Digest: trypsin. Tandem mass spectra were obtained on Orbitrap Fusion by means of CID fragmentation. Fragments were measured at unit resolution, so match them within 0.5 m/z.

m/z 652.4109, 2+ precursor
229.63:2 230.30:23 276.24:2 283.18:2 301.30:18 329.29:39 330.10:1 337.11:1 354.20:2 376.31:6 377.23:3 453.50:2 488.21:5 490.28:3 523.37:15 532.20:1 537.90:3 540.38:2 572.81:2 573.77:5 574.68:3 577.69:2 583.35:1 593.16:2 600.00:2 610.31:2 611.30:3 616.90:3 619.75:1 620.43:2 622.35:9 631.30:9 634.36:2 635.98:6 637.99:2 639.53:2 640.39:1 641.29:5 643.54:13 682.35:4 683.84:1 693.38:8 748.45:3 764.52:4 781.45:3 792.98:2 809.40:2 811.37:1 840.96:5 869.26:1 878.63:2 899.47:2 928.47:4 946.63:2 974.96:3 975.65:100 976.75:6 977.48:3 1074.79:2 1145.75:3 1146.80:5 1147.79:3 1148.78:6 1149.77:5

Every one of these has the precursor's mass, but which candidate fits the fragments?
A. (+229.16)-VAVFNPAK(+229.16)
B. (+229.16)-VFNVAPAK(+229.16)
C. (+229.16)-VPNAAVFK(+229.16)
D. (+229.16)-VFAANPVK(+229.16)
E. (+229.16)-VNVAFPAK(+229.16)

C, i.e. (+229.16)-VPNAAVFK(+229.16). Per candidate, the matched b and y ions number 6 for A, 5 for B, 14 for C, 6 for D and 5 for E.

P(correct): 99%
Fragment annotation:
| m/z | ion |
|---|---|
| 301.30 | a(1) |
| 329.29 | b(1) |
| 376.31 | y(1) |
| 523.37 | y(2) or b(3)-NH3 |
| 540.38 | b(3) |
| 611.30 | b(4) |
| 622.35 | y(3) |
| 643.54 | prec-H2O++ |
| 682.35 | b(5) |
| 693.38 | y(4) |
| 781.45 | b(6) |
| 928.47 | b(7) |
| 975.65 | y(7) |
| 976.75 | y(7) M+1 |